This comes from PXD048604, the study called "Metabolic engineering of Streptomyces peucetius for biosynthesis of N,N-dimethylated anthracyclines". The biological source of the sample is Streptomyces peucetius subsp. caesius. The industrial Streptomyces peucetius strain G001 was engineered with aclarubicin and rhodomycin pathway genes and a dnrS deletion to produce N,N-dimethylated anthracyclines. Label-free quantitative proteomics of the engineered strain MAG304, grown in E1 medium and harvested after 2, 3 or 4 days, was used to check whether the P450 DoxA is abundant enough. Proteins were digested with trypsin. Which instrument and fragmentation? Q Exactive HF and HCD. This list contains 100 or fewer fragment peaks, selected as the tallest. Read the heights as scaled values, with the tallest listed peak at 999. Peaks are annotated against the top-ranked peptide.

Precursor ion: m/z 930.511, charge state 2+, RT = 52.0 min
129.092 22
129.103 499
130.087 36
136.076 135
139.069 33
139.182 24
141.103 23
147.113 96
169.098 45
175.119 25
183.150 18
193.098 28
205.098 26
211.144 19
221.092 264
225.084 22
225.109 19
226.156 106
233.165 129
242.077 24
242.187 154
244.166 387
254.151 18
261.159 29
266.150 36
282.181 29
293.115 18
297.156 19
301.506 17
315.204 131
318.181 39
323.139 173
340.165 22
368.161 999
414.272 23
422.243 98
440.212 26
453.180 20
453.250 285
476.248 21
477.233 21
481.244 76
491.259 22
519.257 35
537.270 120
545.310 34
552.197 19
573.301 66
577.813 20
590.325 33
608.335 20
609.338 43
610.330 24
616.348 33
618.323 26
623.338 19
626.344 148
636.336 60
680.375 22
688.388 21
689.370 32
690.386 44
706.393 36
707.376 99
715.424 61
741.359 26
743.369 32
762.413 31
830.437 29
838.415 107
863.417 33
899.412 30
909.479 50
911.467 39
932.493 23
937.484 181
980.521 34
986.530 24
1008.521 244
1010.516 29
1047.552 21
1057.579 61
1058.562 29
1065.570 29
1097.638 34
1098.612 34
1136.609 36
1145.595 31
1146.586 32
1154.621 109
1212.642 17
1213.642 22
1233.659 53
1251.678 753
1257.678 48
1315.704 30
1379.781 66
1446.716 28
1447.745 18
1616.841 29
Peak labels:
129.103 y1-H2O
130.087 y1-NH3
136.076 immonium Y
141.103 internal PA-CO
147.113 y1
169.098 internal PA
193.098 a2
205.098 internal GF
221.092 b2
226.156 y2-H2O
233.165 internal FI-CO
242.187 internal IK
244.166 y2
261.159 internal FI
266.150 internal PPA
315.204 y3
318.181 internal GFI
340.165 a3
368.161 b3
414.272 y4
422.243 internal PPAGV
440.212 internal PAGVD
453.250 a4
481.244 b4
537.270 internal PPAGVD
545.310 y5
573.301 b11^2+
577.813 y12^2+
609.338 b5
616.348 y6
626.344 y13^2+
688.388 b6-H2O
689.370 b6-NH3
690.386 y14^2+
706.393 b6
715.424 y7
830.437 y8
986.530 y10
1057.579 y11
1136.609 y12-H2O
1145.595 b11
1154.621 y12
1233.659 y13-H2O
1251.678 y13
1315.704 b13
1379.781 y14
1616.841 b16
Match: YGFIKPPAGVDVAMVAPK
Probability: 99%
Runners-up: none
Modifications: none
Calculated monoisotopic mass: 1859.0015 Da
Source protein: Ketol-acid reductoisomerase (NADP(+)) (ilvC, A0ABY6IF96)
Protein's organism: Streptomyces peucetius
Residues the ladder does not order: Y1-G2, G9-V10